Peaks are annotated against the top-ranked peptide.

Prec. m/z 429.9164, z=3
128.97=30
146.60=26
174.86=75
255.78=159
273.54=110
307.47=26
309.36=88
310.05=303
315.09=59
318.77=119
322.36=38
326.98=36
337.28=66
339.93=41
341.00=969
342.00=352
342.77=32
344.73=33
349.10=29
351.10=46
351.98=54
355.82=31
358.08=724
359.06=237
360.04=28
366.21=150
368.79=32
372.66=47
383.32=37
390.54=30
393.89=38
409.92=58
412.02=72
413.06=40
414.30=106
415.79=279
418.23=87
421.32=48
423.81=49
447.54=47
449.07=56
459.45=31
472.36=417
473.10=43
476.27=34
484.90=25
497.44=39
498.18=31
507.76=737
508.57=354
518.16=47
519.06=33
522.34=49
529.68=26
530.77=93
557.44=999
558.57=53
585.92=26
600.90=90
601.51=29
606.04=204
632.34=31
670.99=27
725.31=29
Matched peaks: 366.21 = y6²⁺ | 415.79 = y7²⁺ +V | 472.36 = y8²⁺ +L | 507.76 = y9²⁺ +A | 600.90 = y11²⁺ +SV | 309.36 = y8-H2O³⁺ or y8-NH3³⁺ | 557.44 = y10²⁺ or b11²⁺
Candidates, best first:
* SSVALVADTLRR, 99%
PTMs: none; Calculated mass: 1286.7306 Da; Precursor mass error: -2.5 ppm; Backbone bonds with an ion: 5 of 11; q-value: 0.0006; From protein: ATP synthase subunit alpha (atpA, A0ABQ0ECV4); Taxon: Desulfovibrio falkowii; Measured neutral mass: 1286.727 Da; Order taken from the database: S2-V3, A7-R12

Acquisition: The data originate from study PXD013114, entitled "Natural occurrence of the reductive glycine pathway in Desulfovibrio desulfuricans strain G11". This sample is of Desulfovibrio falkowii origin. Tests whether Desulfovibrio desulfuricans strain G11 fixes CO2 through the reductive glycine pathway. Label-free proteomes of cells grown autotrophically (H2/CO2/sulphate) were compared with cells grown heterotrophically with added acetate (acetate/H2/CO2/sulphate), in biological replicates; only two heterotrophic runs are in this set. Cell pellets sonicated; 10 µg protein on C18 Empore stage-tip, DTT reduction, alkylation, on-tip trypsin digestion; nanoLC (Magic C18AQ) with LTQ-Orbitrap XL, label-free. Recorded for this sample: strain: G11 (DSM 7057); material: cells; medium: heterotrophic (acetate/H2/CO2/sulphate); time: late exponential phase. Proteolysis was carried out with trypsin. These are CID spectra. Low-resolution MS/MS; allow 0.5 m/z on fragment masses.